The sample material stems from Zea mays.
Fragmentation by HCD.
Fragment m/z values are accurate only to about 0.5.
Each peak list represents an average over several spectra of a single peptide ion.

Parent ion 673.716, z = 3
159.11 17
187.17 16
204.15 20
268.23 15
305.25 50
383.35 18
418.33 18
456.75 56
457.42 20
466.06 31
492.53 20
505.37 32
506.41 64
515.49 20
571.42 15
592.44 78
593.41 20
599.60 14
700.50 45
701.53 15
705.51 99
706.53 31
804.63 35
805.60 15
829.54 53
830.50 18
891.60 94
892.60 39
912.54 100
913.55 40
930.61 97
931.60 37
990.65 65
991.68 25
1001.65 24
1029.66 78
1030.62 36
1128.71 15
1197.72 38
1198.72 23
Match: RIITSEETVVSVLSSITGK - almost certain
Formula: C87H155N23O31; Monoisotopic mass: 2018.1259 Da; Intensity explained: 92%; Bond coverage: 14 of 18; Stretches of unproven order: R1-I3, T4-S5, G18-K19
Ions assigned: 187.17 = y2-NH3, 204.15 = y2, 305.25 = y3, 383.35 = b3, 418.33 = y4, 466.06 = b8(2+), 505.37 = y5, 506.41 = b9-H2O(2+), 515.49 = b9(2+), 571.42 = b5, 592.44 = y6, 593.41 = y6 13C, 599.60 = b11-H2O(2+), 700.50 = b6, 701.53 = b6 13C, 705.51 = y7, 706.53 = y7 13C, 804.63 = y8, 805.60 = y8 13C, 829.54 = b7, 830.50 = b7 13C, 891.60 = y9, 892.60 = y9 13C, 912.54 = b8-H2O, 913.55 = b8-H2O 13C, 930.61 = b8, 931.60 = b8 13C, 990.65 = y10, 991.68 = y10 13C, 1001.65 = a9, 1029.66 = b9, 1030.62 = b9 13C, 1128.71 = b10, 1197.72 = b11-H2O, 1198.72 = b11-H2O 13C